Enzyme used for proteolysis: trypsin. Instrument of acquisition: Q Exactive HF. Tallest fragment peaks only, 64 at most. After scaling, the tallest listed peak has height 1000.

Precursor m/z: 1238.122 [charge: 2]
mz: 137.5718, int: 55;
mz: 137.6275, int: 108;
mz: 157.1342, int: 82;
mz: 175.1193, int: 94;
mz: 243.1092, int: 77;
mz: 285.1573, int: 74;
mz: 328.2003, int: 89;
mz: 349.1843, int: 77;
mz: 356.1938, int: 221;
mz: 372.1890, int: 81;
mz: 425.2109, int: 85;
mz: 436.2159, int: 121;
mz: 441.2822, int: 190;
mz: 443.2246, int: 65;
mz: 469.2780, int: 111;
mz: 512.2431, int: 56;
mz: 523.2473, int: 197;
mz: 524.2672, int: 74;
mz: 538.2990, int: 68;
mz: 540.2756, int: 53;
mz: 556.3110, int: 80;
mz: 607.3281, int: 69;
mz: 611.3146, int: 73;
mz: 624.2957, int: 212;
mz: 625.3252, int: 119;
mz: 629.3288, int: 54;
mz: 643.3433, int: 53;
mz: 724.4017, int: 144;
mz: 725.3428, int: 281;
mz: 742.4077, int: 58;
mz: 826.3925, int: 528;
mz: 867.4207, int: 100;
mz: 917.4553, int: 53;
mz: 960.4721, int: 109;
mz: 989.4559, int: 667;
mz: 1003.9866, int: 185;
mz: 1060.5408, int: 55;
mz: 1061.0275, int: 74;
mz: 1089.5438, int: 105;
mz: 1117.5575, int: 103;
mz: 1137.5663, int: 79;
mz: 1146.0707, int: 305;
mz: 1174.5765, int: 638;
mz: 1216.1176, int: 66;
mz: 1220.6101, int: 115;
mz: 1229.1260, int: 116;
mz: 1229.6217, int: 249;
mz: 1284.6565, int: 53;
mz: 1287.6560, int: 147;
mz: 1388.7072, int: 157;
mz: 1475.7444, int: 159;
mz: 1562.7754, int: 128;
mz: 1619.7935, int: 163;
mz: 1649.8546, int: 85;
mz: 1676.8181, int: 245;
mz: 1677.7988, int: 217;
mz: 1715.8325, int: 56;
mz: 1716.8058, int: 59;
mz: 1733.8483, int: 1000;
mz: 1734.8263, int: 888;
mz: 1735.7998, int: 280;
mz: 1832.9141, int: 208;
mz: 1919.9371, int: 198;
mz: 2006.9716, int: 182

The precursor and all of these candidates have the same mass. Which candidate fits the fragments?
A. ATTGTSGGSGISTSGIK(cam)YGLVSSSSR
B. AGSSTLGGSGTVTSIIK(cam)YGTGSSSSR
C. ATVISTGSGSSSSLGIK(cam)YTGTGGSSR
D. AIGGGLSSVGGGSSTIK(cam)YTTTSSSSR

Option D.

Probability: 0.90
What each peak is: 1733.85: y17; 989.46: y9; 1174.58: y10; 826.39: y8; 1146.07: y24²⁺; 725.34: y7; 1229.62: p-NH3²⁺; 1676.82: y16; 356.19: b5; 624.30: y6; 1832.91: y18; 1919.94: y19; 523.25: y5; 441.28: a6; 1003.99: y20²⁺; 2006.97: y20; 1619.79: y15; 1475.74: y13; 1388.71: y12; 1287.66: y11; 724.40: b9-H2O; 1562.78: y14; 436.22: y4; 1229.13: p-H2O²⁺; 469.28: b6; 960.47: y19²⁺; 1117.56: y23²⁺; 867.42: y17²⁺; 175.12: y1; 328.20: a5; 1649.85: b18; 157.13: a2; 556.31: b7; 349.18: y3; 285.16: int. IGGG; 538.30: b7-H2O; 1716.81: y17-NH3; 742.41: b9; 1715.83: y17-H2O; 1060.54: y21²⁺; 643.34: b8